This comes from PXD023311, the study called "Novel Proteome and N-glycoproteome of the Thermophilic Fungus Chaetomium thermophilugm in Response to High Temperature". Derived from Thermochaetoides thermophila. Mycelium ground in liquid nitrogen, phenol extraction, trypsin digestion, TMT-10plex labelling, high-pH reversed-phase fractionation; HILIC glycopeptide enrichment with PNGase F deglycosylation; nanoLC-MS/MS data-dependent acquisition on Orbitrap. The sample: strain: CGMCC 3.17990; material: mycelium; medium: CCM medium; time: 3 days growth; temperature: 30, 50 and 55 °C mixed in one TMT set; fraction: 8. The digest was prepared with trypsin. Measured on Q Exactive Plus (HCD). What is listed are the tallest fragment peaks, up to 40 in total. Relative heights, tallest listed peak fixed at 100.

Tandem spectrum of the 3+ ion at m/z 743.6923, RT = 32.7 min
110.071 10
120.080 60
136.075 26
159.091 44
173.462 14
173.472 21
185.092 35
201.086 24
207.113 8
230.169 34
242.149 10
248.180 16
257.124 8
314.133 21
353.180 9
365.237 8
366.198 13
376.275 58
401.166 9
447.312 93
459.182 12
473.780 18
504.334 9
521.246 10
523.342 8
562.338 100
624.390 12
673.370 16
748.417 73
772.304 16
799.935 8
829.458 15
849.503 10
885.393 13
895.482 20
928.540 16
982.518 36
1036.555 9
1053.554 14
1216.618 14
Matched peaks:
376.275 y1
447.312 y2
562.338 y3
748.417 y4
895.482 y5
982.518 y6
1053.554 y7
1216.618 y8
185.092 b2
314.133 b3
401.166 b4
772.304 b7
885.393 b8
366.198 y4-NH3++
201.086 internal AE
242.149 internal QL
257.124 internal QQ
459.182 internal SDQQ
120.080 Imm-F
136.075 Imm-Y
159.091 Imm-W
230.169 intact tag
Likeliest peptide: (+42.01)-AAESDQQLQYASFWDAK(+229.16) - 0.99
Molecular formula: C97[13C]4H146N23[15N]O33
Error: -1.7 ppm
Cleavages seen: 13 of 16
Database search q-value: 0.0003
Protein: Methyltransferase type 11 domain-containing protein (CTHT_0019980, G0S377)
Position in protein: 2-18
Species: Chaetomium thermophilum
Precursor neutral mass: 2228.055 Da
Order taken from the database: A1-A2, D5-Q7